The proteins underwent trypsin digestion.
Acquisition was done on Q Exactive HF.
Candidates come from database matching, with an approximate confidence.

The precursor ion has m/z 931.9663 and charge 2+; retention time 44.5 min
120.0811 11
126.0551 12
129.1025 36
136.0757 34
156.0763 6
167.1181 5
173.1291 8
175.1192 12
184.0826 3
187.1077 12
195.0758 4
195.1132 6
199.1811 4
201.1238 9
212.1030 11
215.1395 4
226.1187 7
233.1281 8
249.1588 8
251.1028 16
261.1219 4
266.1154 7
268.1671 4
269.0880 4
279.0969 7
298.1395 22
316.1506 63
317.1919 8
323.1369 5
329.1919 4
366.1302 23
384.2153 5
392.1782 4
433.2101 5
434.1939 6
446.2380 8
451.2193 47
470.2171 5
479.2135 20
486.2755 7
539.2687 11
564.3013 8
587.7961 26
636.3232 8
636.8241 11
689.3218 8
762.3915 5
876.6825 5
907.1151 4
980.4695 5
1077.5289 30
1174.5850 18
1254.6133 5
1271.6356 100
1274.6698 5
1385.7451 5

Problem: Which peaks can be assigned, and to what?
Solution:
175.1192  y1
317.1919  y3
446.2380  y4
689.3218  y6
980.4695  y8
1077.5289  y9
539.2687  y9++
1174.5850  y10
587.7961  y10++
1271.6356  y11
636.3232  y11++
201.1238  b2
316.1506  b3
479.2135  b4
1254.6133  y11-NH3
298.1395  b3-H2O
173.1291  a2
451.2193  a4
167.1181  internal PP-CO
195.1132  internal PP
233.1281  internal PY-CO
251.1028  internal DY-CO
261.1219  internal PY
279.0969  internal DY
366.1302  internal SDY
136.0757  Imm-Y
636.8241  y11++ isotope

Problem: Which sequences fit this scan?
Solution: LSDYIPPPYKNEEAAR
ID confidence: 99%